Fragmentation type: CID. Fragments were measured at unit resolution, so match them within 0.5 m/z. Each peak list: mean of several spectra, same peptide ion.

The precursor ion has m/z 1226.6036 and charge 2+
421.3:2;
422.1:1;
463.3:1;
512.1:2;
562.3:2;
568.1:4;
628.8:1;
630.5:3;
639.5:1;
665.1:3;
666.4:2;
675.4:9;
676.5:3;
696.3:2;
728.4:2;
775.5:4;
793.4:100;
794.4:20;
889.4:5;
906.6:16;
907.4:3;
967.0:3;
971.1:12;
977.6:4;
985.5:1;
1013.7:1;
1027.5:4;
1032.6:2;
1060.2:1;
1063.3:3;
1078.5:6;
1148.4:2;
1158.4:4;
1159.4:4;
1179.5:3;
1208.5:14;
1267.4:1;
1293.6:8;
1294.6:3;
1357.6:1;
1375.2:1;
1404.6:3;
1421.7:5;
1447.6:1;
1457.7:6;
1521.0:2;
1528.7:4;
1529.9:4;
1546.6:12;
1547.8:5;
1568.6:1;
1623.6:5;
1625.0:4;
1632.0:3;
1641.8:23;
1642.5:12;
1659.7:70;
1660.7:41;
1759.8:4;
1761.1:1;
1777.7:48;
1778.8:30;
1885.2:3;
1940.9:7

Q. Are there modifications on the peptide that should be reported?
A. Yes, this peptide carries carbamidomethylation on C8 and carbamidomethylation on C22.

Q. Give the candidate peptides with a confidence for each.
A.
  VLDALYPC(cam)VQGGTTAIPGAFGC(cam)GK (0.99)

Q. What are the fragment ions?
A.
y4 421.3
y5 568.1
y7 696.3
y8 793.4
y9 906.6
y10 977.6
y11 1078.5
y12 1179.5
y14 1293.6
y15 1421.7
y18 1777.7
y19 1940.9
y19^2 971.1
y20^2 1027.5
y21^2 1063.3
b6 675.4
b15 1546.6
b16 1659.7
y8-H2O 775.5
y15-NH3 1404.6
y18-H2O 1759.8
b14-H2O 1457.7
b15-H2O 1528.7
b15-NH3 1529.9
b16-H2O 1641.8
b6+i 676.5
y8+i 794.4
y9+i 907.4
y14+i 1294.6
b16+i 1660.7
y18+i 1778.8

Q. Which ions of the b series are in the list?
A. b6, b15 and b16.